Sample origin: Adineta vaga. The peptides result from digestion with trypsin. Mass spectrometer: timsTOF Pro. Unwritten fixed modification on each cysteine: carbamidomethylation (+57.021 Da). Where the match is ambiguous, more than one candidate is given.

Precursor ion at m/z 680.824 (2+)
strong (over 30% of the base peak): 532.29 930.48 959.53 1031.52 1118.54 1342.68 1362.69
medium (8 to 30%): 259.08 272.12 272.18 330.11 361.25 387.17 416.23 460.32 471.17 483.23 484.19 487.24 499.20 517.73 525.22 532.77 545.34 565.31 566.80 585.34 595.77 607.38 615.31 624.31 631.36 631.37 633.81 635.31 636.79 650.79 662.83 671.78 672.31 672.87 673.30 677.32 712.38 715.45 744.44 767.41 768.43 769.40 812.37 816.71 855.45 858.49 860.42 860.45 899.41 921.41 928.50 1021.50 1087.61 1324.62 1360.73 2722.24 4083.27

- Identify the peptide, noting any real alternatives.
  NQGMYCFVTLK - 99%

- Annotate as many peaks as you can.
  y3 361.25
y4 460.32
YCF internal 471.17
y5 607.38
p-NH3++ 672.31
y6 767.41
y7 930.48
y9 1118.54

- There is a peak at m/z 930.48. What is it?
  m/z 930.48 is assigned as y7, that is, the last 7 residues (YCFVTLK), charge 1+.

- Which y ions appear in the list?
  y3, y4, y5, y6, y7 and y9.

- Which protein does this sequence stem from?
  Acetyl-coenzyme A synthetase (EDS130_LOCUS7345, A0A813W260, Adineta ricciae), residues 663 to 673; the same sequence is also encoded elsewhere (other genes: 5).

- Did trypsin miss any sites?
  No missed sites.